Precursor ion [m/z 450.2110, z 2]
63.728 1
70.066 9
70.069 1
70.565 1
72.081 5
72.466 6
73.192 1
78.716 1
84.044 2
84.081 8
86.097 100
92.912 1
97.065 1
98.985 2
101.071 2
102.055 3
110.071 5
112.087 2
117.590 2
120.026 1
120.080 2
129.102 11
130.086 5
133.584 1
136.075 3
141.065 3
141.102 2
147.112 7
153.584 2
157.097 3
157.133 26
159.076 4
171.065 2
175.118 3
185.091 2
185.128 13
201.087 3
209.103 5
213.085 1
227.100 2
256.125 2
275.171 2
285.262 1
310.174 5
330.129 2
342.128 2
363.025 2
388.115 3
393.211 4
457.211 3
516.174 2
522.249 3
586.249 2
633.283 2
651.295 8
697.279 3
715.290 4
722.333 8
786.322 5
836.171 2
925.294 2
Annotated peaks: 86.097 [imm L/I]; 157.133 [a2]; 185.128 [b2]; 129.102 [y1-H2O]; 651.295 [y5-CH4SO]; 84.081 [imm K-NH3]; 722.333 [y6-CH4SO]; 147.112 [y1]; 786.322 [y6]; 310.174 [y2]; 130.086 [y1-NH3]; 393.211 [y3-CH4SO]; 715.290 [y5]; 102.055 [imm E]; 136.075 [imm Y]; 457.211 [y3]; 522.249 [y4-CH4SO]; 697.279 [y5-H2O]; 201.087 [AE internal]; 330.129 [AEE internal]; 586.249 [y4]; 84.044 [imm E-H2O]
Leading candidate: LAEEM[Oxidation]YK, 99%
PTMs: oxidation on M5 | Calculated mass: 898.4106 Da | Mass error: -3.5 ppm | Share of listed intensity explained: 70% | Source protein: Chaperone protein DnaK (dnaK, A0A0K2GDF1) | Protein's organism: Nitrospira moscoviensis

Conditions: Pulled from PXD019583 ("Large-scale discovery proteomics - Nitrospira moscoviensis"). Sample species: Nitrospira moscoviensis. Peptides were produced with trypsin as the protease. The instrument was Q Exactive.